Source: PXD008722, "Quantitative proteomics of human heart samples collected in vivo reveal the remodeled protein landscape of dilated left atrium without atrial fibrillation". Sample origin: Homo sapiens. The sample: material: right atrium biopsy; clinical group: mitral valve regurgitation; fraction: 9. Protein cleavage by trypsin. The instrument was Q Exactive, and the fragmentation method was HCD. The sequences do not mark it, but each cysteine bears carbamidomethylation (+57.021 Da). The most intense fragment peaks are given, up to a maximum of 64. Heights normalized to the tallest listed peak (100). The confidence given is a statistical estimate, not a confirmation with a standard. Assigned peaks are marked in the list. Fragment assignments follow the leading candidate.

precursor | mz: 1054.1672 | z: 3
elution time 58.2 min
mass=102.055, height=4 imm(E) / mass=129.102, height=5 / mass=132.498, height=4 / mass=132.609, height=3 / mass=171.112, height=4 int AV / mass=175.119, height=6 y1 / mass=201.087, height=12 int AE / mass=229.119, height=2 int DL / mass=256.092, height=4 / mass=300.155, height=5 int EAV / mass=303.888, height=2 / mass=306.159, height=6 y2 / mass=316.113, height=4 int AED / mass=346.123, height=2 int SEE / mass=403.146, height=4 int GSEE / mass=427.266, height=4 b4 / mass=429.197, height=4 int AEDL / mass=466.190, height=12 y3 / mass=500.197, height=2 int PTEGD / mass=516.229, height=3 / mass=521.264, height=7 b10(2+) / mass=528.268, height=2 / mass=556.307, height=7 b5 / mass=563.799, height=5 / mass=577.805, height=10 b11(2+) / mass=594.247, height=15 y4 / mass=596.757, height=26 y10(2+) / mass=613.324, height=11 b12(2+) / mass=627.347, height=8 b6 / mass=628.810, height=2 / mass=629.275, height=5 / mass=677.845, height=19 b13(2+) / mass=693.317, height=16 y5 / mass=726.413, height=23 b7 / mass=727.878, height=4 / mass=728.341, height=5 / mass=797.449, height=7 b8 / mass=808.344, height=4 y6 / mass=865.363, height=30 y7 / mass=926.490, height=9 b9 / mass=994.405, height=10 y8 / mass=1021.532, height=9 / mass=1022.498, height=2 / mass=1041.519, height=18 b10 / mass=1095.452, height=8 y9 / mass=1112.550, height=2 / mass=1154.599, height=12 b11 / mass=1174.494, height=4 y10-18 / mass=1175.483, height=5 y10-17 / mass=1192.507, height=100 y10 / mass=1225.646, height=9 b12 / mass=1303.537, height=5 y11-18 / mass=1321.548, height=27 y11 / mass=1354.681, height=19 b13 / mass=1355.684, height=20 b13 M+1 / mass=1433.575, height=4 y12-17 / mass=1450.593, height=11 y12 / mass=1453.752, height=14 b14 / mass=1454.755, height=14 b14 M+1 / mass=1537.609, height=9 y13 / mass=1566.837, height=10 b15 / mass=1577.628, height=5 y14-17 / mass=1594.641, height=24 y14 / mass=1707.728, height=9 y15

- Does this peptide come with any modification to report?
  No.

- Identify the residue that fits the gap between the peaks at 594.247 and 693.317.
  Here the gap is 99.070, a match for valine (V) with its residue mass of 99.068.

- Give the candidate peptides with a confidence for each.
  KNLAEAVAEDLAEVLGSEEPTEGDVQCMR (confidence 0.99)

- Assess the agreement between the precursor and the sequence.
  With a calculated m/z of 1054.1639, the error comes to +3.1 ppm.

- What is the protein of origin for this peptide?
  Xin actin-binding repeat-containing protein 1 (XIRP1, Q702N8), residues 67 to 95.